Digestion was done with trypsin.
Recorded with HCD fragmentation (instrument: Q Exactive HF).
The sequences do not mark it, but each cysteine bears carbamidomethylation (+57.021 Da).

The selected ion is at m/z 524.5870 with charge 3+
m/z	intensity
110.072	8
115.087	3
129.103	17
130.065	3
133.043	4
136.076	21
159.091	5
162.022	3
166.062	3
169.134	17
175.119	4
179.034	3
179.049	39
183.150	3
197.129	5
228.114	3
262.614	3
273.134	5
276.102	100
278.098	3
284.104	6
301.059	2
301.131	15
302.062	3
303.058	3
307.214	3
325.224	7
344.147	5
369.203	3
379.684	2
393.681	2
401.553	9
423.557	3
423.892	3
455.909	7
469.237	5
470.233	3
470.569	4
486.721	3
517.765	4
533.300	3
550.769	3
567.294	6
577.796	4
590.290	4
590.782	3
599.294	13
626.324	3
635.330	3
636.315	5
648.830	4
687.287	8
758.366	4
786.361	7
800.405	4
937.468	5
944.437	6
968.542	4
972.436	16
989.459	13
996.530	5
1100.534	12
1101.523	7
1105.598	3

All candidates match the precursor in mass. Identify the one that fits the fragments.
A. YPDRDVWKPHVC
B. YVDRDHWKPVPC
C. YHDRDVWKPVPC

C (YHDRDVWKPVPC). The matched b and y ions number 1 for A, 10 for B and 14 for C.

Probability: 0.99
Interpreted peaks: 179.049: y1, 276.102: y2, 636.315: y10²⁺, 470.233: y11³⁺, 301.131: b2, 687.287: b5, 344.147: b5²⁺, 786.361: b6, 393.681: b6²⁺, 972.436: b7, 486.721: b7²⁺, 1100.534: b8, 550.769: b8²⁺, 599.294: b9²⁺, 648.830: b10²⁺, 590.290: b9-H2O²⁺, 590.782: b9-NH3²⁺, 273.134: a2, 758.366: a6, 944.437: a7, 169.134: int PV-CO, 197.129: int PV, 325.224: int KPV, 110.072: imm H, 133.043: imm C(cam), 136.076: imm Y, 159.091: imm W, 470.569: y11³⁺ iso1